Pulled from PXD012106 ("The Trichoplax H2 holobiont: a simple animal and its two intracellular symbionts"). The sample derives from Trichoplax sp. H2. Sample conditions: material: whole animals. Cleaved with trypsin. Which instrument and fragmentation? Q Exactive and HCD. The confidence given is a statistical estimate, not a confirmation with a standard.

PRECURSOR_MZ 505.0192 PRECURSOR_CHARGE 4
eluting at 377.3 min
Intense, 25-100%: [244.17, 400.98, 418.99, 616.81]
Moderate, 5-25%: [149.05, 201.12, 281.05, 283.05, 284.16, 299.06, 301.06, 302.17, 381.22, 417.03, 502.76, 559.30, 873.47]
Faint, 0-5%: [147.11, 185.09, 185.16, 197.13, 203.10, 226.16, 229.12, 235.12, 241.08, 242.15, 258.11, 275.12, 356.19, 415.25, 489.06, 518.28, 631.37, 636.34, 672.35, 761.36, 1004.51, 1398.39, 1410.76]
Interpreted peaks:
mz,ion
147.11,y1
244.17,y2
381.22,y3
518.28,y4
631.37,y5
873.47,y7
1004.51,y8
502.76,y8^2
559.30,y9^2
616.81,y10^2
203.10,b2
302.17,b3
415.25,b4
672.35,b6
226.16,y2-H2O
185.09,b2-H2O
284.16,b3-H2O
356.19,int(NQL)
Rank 1: TTVLQEIDIMNQLHHPK, high
Intensity explained: 32%
Bond coverage: 13 of 16
Neutral mass: 2016.048 Da